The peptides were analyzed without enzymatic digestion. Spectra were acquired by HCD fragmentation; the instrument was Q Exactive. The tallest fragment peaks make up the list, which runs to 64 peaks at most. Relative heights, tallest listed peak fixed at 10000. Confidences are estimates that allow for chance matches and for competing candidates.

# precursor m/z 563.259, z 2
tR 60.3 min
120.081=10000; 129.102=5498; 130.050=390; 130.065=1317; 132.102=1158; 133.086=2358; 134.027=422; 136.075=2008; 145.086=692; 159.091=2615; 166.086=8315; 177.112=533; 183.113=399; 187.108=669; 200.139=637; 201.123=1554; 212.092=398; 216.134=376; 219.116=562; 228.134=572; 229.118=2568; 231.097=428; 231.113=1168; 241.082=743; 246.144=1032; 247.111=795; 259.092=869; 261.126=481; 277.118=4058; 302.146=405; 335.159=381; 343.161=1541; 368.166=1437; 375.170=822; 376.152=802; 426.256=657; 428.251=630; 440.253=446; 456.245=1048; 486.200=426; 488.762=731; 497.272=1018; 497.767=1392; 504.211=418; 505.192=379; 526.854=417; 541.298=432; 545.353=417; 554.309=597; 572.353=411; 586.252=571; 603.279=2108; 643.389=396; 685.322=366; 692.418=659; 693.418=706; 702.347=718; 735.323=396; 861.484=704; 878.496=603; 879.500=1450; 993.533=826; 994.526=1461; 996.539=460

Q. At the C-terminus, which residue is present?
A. Phenylalanine (F)

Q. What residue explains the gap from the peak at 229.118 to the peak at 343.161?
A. The observed gap, 114.043, agrees with the residue mass of asparagine (N), 114.043.

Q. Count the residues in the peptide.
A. 9 residues long.

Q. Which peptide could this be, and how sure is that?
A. VENIM[Oxidation]VEEF - almost certain

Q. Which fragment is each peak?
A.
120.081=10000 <F immonium>; 129.102=5498 <?>; 130.050=390 <?>; 130.065=1317 <?>; 132.102=1158 <?>; 133.086=2358 <?>; 134.027=422 <?>; 136.075=2008 <?>; 145.086=692 <?>; 159.091=2615 <?>; 166.086=8315 <y1>; 177.112=533 <?>; 183.113=399 <?>; 187.108=669 <?>; 200.139=637 <internal NI-28>; 201.123=1554 <a2>; 212.092=398 <?>; 216.134=376 <?>; 219.116=562 <internal M[Oxidation]V-28>; 228.134=572 <internal NI>; 229.118=2568 <b2>; 231.097=428 <internal EE-28>; 231.113=1168 <?>; 241.082=743 <internal EE-18>; 246.144=1032 <?>; 247.111=795 <internal M[Oxidation]V>; 259.092=869 <internal EE>; 261.126=481 <internal IM[Oxidation]>; 277.118=4058 <y2-18>; 302.146=405 <?>; 335.159=381 <?>; 343.161=1541 <b3>; 368.166=1437 <?>; 375.170=822 <internal NIM[Oxidation]>; 376.152=802 <internal M[Oxidation]VE>; 426.256=657 <?>; 428.251=630 <a4>; 440.253=446 <?>; 456.245=1048 <b4>; 486.200=426 <?>; 488.762=731 <?>; 497.272=1018 <?>; 497.767=1392 <?>; 504.211=418 <internal ENIM[Oxidation]>; 505.192=379 <?>; 526.854=417 <?>; 541.298=432 <?>; 545.353=417 <?>; 554.309=597 <?>; 572.353=411 <?>; 586.252=571 <b5-17>; 603.279=2108 <b5>; 643.389=396 <?>; 685.322=366 <b6-17>; 692.418=659 <?>; 693.418=706 <?>; 702.347=718 <b6>; 735.323=396 <?>; 861.484=704 <?>; 878.496=603 <?>; 879.500=1450 <?>; 993.533=826 <?>; 994.526=1461 <?>; 996.539=460 <?>

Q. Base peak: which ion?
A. Ion: F immonium. m/z: 120.081. Corresponds to the immonium ion of phenylalanine.

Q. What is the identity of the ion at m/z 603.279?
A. m/z 603.279, ion b5, the first 5 residues (VENIM), charge 1+.

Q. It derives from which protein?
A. Tyrosine-protein kinase JAK1 (JAK1, P23458), residues 661 to 669.